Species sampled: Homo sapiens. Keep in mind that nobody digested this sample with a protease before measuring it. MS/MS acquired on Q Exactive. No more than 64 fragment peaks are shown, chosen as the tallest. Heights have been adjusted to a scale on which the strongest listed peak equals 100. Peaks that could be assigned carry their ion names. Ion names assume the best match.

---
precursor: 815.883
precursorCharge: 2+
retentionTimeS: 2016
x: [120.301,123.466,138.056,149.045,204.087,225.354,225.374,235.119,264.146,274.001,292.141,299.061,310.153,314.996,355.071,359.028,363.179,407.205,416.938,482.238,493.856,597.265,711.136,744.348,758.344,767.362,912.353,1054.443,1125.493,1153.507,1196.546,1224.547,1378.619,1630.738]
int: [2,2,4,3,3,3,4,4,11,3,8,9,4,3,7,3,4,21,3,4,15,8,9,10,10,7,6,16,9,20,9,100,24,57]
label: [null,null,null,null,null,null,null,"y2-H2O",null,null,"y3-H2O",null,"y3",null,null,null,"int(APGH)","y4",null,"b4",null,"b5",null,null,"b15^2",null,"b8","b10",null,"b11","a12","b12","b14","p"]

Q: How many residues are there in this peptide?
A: It has 16 residues.

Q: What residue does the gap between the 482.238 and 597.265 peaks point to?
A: Peak-to-peak difference 115.027; matches aspartate (D), residue mass 115.027.

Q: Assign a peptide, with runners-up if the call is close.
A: (ac)-ARPDDEEGAAVAPGHP
Certainty: confident, 99%

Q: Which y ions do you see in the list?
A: y3 and y4.